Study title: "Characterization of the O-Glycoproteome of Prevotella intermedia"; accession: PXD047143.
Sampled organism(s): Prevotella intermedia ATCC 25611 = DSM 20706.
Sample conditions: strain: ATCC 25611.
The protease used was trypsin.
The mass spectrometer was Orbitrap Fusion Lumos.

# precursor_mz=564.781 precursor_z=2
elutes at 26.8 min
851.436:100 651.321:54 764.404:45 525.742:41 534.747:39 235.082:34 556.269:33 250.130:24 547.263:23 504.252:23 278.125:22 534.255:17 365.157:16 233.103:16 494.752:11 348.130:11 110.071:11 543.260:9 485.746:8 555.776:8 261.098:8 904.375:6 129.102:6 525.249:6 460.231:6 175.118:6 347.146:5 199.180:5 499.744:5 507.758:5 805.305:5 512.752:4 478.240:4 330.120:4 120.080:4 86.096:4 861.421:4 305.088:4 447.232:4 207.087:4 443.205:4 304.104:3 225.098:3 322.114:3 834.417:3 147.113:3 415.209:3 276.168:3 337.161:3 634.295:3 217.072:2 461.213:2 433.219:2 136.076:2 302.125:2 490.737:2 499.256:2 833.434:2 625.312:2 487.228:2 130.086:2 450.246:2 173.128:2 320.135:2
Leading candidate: [Delta:H(2)C(2)]-NHSIFGGNTR
Conf.: high, 85%
Runners-up: nothing close
Cleavages seen: 8 of 9
Observed mass: 1127.547 Da
Order not fixed by the main ion series: G7-N8
Annotated peaks:
851.436:100 [y8] 651.321:54 [y6] 764.404:45 [y7] 525.742:41 [none] 534.747:39 [none] 235.082:34 [none] 556.269:33 [precursor-NH3^2+] 250.130:24 [a2] 547.263:23 [none] 504.252:23 [y5] 278.125:22 [b2] 534.255:17 [none] 365.157:16 [b3] 233.103:16 [none] 494.752:11 [y9^2+] 348.130:11 [b3-NH3] 110.071:11 [imm H] 543.260:9 [none] 485.746:8 [y9-H2O^2+] 555.776:8 [precursor-H2O^2+] 261.098:8 [b2-NH3] 904.375:6 [none] 129.102:6 [none] 525.249:6 [none] 460.231:6 [b4-H2O] 175.118:6 [y1] 347.146:5 [b3-H2O] 199.180:5 [none] 499.744:5 [none] 507.758:5 [none] 805.305:5 [none] 512.752:4 [none] 478.240:4 [b4] 330.120:4 [none] 120.080:4 [imm F] 86.096:4 [imm L/I] 861.421:4 [none] 305.088:4 [none] 447.232:4 [y4] 207.087:4 [internal HS-H2O] 443.205:4 [none] 304.104:3 [none] 225.098:3 [internal HS] 322.114:3 [none] 834.417:3 [y8-NH3] 147.113:3 [none] 415.209:3 [none] 276.168:3 [y2] 337.161:3 [a3] 634.295:3 [y6-NH3] 217.072:2 [none] 461.213:2 [b4-NH3] 433.219:2 [none] 136.076:2 [none] 302.125:2 [none] 490.737:2 [none] 499.256:2 [none] 833.434:2 [y8-H2O] 625.312:2 [b5] 487.228:2 [y5-NH3] 130.086:2 [none] 450.246:2 [a4] 173.128:2 [none] 320.135:2 [none]